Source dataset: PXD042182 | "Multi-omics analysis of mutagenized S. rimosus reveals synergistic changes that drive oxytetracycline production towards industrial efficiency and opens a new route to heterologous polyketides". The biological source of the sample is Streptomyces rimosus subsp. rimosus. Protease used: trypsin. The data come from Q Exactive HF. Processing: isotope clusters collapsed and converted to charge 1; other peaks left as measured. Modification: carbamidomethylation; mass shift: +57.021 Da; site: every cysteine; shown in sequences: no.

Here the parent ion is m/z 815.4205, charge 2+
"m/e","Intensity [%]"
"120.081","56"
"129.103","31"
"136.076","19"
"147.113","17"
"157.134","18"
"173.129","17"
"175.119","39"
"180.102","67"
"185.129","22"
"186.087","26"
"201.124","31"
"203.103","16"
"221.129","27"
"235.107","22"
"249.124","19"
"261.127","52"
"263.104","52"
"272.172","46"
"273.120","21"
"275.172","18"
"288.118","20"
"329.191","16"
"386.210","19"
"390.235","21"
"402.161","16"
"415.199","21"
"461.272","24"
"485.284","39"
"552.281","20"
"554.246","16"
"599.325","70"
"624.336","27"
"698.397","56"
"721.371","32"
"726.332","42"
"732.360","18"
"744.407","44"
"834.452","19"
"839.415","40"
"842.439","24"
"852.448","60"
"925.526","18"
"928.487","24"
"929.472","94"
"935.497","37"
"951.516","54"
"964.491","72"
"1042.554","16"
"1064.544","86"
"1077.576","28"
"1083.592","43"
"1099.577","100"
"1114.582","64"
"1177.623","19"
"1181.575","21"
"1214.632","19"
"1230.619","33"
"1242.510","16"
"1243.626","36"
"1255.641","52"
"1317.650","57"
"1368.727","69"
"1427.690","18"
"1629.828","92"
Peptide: LAQSMGISELDNVPR, probability 99%
Modifications: none
Molecular formula: C68H116N20O24S
Precursor error: +4.4 ppm
Species: Streptomyces rimosus
Explained peaks: 157.134 [a_2]; 175.119 [y_1]; 185.129 [b_2]; 272.172 [y_2]; 485.284 [y_4]; 842.439 [y_7]; 929.472 [y_8]; 1042.554 [y_9]; 1099.577 [y_10]; 1230.619 [y_11]; 1317.650 [y_12]; 1427.690 [y_13-18]; 1629.828 [p]